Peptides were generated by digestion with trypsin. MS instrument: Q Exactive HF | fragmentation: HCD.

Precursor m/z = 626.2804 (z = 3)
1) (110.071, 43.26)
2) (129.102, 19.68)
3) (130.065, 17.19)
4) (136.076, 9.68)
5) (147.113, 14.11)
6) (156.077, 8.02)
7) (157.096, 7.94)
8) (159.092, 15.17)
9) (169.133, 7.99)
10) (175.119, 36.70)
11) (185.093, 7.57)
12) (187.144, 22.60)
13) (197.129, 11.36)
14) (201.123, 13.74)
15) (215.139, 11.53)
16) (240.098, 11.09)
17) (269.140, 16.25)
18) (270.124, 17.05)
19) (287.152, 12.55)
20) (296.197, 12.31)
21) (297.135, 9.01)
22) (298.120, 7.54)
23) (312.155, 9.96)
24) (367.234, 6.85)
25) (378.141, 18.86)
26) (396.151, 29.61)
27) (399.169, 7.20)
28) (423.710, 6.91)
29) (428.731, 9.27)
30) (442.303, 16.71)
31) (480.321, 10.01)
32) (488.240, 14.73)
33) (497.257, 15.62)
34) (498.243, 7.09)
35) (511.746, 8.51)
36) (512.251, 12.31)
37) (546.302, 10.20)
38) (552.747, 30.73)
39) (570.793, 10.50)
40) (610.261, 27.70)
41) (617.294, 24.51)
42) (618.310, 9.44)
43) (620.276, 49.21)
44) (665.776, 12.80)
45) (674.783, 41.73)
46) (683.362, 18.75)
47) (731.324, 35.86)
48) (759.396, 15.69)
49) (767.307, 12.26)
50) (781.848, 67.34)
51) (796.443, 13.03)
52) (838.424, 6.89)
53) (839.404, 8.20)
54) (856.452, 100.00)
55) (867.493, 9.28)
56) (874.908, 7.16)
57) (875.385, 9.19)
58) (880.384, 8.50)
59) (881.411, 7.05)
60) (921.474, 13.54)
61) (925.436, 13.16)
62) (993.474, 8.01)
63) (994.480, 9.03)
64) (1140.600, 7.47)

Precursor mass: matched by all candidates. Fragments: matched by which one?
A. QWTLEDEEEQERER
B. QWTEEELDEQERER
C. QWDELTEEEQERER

QWTLEDEEEQERER, listed as A.

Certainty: near certain, 99%
Marked peaks: imm. W at 159.09 | y1 at 175.12 | a2 at 287.15 | b2-H2O at 297.14 | b2-NH3 at 298.12 | b3-NH3 at 399.17 | y6++ at 423.71 | b4-NH3 at 512.25 | y8++ at 552.75 | y9++ at 610.26 | prec-H2O+++ at 620.28 | y10-H2O++ at 665.78 | y10++ at 674.78 | y11++ at 731.32 | y12++ at 781.85